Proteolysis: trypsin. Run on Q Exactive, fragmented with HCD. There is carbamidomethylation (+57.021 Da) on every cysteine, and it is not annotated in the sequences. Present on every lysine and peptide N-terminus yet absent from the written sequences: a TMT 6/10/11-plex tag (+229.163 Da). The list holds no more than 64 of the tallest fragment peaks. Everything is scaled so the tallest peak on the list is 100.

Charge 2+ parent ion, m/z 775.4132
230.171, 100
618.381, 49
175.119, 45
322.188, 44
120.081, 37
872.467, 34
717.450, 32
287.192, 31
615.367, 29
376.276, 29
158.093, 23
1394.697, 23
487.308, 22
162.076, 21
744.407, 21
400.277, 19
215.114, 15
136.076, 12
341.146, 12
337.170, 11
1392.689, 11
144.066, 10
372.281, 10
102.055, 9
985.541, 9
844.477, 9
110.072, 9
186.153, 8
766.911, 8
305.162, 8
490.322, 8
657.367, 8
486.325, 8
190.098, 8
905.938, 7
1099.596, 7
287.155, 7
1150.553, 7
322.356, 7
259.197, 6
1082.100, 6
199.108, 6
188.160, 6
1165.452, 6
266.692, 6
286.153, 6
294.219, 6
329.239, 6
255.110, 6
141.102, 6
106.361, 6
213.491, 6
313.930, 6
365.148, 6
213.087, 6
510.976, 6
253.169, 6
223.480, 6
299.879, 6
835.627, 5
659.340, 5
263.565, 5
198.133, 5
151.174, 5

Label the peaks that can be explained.
102.055  imm E
120.081  imm F
158.093  y1-NH3+
175.119  y1+
230.171  cleaved tag
259.197  a1+
287.192  b1+
305.162  y2-NH3+
322.188  y2+
372.281  a2+
400.277  b2+
487.308  b3+
615.367  b4+
744.407  b5+
844.477  a6+
872.467  b6+
1099.596  b8+
1150.553  y9+

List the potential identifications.
GLSQEQLNEFR
Confidence: near certain
Competing matches: none found

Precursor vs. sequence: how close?
The mass error is +1.2 ppm, as the calculated m/z is 775.4122.